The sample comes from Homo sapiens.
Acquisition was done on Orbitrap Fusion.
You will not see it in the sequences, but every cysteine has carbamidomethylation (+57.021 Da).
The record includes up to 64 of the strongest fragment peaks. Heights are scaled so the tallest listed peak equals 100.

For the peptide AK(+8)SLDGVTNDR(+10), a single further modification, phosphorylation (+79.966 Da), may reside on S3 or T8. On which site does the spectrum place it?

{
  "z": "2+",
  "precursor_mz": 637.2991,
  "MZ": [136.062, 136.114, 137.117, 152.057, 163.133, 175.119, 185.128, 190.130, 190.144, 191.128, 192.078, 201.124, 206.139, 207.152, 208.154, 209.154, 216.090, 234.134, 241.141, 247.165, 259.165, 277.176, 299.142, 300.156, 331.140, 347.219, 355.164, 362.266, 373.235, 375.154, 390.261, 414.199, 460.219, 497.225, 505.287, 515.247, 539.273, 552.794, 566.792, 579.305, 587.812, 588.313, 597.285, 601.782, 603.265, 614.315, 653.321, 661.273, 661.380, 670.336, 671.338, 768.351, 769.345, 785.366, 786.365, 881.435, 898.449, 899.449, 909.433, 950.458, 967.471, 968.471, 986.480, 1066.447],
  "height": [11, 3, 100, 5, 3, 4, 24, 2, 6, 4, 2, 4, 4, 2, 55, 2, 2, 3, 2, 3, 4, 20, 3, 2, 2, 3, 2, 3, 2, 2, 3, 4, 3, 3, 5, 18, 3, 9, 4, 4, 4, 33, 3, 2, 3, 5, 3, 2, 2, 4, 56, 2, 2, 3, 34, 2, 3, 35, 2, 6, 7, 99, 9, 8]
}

Compatible with y(6) at 671.338, y(7) at 786.365 and y(8) at 899.449: S3. Not compatible: T8. The modification is assigned to S3: AK(+8)S(ph)LDGVTNDR(+10).

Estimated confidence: secure
Peak annotations: 185.128 [y(1)] | 190.144 [b(2)-H2O] | 191.128 [b(2)-NH3] | 201.124 [int(VT)] | 208.154 [b(2)] | 209.154 [b(2) iso1] | 277.176 [b(3)-H3PO4] | 300.156 [y(2)] | 375.154 [b(3)] | 390.261 [b(4)-H3PO4] | 414.199 [y(3)] | 505.287 [b(5)-H3PO4] | 515.247 [y(4)] | 552.794 [y(10)-H3PO4^2+] | 588.313 [precursor-H3PO4^2+] | 597.285 [y(5)-NH3] | 601.782 [y(10)^2+] | 603.265 [b(5)] | 614.315 [y(5)] | 653.321 [y(6)-H2O] | 661.380 [b(7)-H3PO4] | 671.338 [y(6)] | 768.351 [y(7)-H2O] | 769.345 [y(7)-NH3] | 786.365 [y(7)] | 881.435 [y(8)-H2O] | 899.449 [y(8)] | 968.471 [y(9)-H3PO4] | 1066.447 [y(9)]